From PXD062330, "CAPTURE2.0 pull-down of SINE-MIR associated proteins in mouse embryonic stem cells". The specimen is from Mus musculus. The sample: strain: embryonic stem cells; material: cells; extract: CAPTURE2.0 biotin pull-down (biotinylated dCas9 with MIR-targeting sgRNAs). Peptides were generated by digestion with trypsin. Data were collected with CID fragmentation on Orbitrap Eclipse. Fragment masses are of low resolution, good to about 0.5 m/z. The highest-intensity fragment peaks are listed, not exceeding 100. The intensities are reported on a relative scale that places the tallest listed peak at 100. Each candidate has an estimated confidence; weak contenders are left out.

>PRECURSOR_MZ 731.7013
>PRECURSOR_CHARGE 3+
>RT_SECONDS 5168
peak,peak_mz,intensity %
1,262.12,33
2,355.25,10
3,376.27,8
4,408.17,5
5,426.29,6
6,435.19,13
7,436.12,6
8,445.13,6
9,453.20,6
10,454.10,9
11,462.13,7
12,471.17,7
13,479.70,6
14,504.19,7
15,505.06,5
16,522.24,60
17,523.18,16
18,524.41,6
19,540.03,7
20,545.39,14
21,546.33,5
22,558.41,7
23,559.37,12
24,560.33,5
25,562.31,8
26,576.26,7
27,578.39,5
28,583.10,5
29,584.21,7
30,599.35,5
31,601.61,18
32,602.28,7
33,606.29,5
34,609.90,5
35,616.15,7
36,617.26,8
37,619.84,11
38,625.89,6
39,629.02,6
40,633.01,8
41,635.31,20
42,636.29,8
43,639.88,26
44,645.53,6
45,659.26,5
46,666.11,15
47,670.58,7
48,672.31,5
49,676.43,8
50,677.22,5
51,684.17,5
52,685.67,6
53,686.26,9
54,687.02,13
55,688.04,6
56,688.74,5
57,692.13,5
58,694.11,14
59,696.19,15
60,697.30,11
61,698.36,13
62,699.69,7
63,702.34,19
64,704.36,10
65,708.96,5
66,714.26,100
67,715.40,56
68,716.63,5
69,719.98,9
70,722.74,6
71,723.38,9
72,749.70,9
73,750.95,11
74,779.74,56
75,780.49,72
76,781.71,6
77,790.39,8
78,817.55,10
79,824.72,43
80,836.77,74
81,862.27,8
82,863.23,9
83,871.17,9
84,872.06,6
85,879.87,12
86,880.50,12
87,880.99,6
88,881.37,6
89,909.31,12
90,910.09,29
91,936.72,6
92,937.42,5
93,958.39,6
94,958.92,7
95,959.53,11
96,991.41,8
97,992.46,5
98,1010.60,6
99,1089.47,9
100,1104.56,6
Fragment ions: 435.19 is y3 +MER; 522.24 is y4 +S; 262.12 is y4++; 635.31 is y5 +L; 991.41 is y8 +ENL; 1104.56 is y9 +L; 702.34 is y12++ +PAM; 790.39 is b5; 958.39 is b7 +PA; 1089.47 is b8 +M; 545.39 is b8++; 723.38 is b11++ +LEN; 779.74 is b12++ +L; 836.77 is b13++ +L; 879.87 is b14++ +S; 504.19 is y4-H2O; 617.26 is y5-H2O; 714.26 is b11-H2O++; 871.17 is b14-H2O++; 523.18 is y4 isotope; 636.29 is y5 isotope; 992.46 is y8 isotope
ID: (tmt)-LSNMDPAMLENLLSMER, 90%
Calculated monoisotopic mass: 2192.0842 Da | Precursor mass error: -1.0 ppm | Explained intensity: 39% | Bond coverage: 8 of 16 | Protein's organism: Mus musculus | Neutral mass: 2192.082 Da